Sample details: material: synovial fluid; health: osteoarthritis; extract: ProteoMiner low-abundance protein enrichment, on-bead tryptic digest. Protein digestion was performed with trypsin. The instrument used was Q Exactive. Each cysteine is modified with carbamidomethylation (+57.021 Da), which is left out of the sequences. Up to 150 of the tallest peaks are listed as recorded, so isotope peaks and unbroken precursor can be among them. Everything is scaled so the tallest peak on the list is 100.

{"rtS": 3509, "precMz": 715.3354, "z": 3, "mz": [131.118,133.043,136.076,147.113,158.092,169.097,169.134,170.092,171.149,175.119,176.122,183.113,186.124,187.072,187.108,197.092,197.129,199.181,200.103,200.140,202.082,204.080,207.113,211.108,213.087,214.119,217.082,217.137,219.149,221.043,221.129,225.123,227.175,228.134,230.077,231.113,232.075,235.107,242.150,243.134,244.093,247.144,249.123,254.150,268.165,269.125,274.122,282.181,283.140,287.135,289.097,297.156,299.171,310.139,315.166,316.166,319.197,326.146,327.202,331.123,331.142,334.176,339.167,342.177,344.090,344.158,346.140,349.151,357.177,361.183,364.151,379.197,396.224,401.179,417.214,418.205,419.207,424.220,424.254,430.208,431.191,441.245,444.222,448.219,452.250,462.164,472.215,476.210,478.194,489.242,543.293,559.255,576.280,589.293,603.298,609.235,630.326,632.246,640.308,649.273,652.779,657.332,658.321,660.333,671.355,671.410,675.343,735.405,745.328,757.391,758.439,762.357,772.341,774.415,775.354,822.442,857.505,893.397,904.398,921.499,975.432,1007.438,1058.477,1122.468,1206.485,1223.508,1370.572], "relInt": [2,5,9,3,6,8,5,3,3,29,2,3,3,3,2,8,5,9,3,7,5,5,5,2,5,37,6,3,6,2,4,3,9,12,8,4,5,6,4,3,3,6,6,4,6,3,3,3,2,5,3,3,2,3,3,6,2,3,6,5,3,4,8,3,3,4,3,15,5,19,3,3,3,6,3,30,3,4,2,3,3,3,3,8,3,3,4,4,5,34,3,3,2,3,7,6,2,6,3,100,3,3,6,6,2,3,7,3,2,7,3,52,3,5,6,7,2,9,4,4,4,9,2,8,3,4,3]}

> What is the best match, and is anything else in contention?
1) VNINSFVFTDNMICAGGER	99%

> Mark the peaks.
133.043 is imm(C(cam)) | 158.092 is y1-NH3 | 175.119 is y1 | 176.122 is y1 M+1 | 186.124 is a2 | 187.072 is internal GE | 197.092 is b2-NH3 | 200.140 is internal NI-CO | 202.082 is internal NS | 204.080 is internal CA-CO | 207.113 is internal SF-CO | 214.119 is b2 | 217.082 is internal TD | 219.149 is internal FV-CO | 221.129 is internal FT-CO | 228.134 is internal NI | 230.077 is internal DN | 231.113 is internal FT-H2O | 232.075 is internal CA | 235.107 is internal SF | 244.093 is internal GGE | 247.144 is internal FV | 249.123 is internal FT | 274.122 is internal IC | 287.135 is y2-NH3 | 289.097 is internal CAG | 297.156 is internal INS-H2O | 315.166 is internal INS | 316.166 is internal SFV-H2O | 327.202 is b3 | 331.123 is internal TDN | 331.142 is internal NSF-H2O | 334.176 is internal SFV | 342.177 is internal NIN | 344.158 is y3-NH3 | 346.140 is internal FTD-H2O | 349.151 is internal NSF | 361.183 is y3 | 364.151 is internal FTD | 401.179 is y4-NH3 | 418.205 is y4 | 419.207 is y4 M+1 | 424.220 is b4-NH3 | 441.245 is b4 | 448.219 is internal NSFV | 462.164 is internal TDNM | 472.215 is y5-NH3 | 478.194 is internal FTDN | 489.242 is y5 | 632.246 is y6-NH3 | 649.273 is y6 | 657.332 is b6-H2O | 658.321 is b6-NH3 | 675.343 is b6 | 745.328 is y7-NH3 | 757.391 is b7-NH3 | 762.357 is y7 | 774.415 is b7 | 893.397 is y8 | 1007.438 is y9 | 1122.468 is y10 | 1206.485 is y11-NH3 | 1223.508 is y11 | 1370.572 is y12

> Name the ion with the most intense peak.
Identity of m/z 649.273: y6 - the last 6 residues (CAGGER), charge 1+.